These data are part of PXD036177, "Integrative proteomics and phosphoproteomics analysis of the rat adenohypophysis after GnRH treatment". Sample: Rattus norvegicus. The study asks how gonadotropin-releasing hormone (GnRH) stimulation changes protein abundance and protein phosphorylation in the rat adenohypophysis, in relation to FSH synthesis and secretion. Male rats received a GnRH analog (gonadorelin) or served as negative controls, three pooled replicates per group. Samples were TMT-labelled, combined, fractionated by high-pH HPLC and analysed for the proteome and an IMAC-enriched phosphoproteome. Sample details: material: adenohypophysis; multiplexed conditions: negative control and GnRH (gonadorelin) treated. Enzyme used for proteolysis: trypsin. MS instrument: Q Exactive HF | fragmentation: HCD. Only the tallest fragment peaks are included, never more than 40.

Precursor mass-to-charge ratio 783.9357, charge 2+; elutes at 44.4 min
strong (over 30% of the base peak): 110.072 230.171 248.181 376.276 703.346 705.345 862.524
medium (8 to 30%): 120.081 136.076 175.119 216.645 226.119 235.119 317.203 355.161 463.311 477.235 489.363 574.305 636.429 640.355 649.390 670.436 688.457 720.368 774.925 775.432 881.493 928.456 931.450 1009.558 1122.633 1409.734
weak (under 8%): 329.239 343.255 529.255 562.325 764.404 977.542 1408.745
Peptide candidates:
1. [TMT6plex]-SC[Carbamidomethyl]LDPEFLK[TMT6plex] (0.99)
Modified residues: a TMT 6/10/11-plex tag on the N-terminus, carbamidomethylation on C2 and a TMT 6/10/11-plex tag on K9
Calculated monoisotopic mass: 1565.8529 Da
Error: +2.5 ppm
Bond coverage: 6 of 8
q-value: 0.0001
Protein's organism: Rattus norvegicus
What each peak is:
ion	m/z
b4	705.345
y5	862.524
intact tag	230.171
y1	376.276
y3	636.429
y2	489.363
p-H2O++ iso1	775.432
p-H2O++	774.925
immonium F	120.081
b1	317.203
b2	477.235
a3	562.325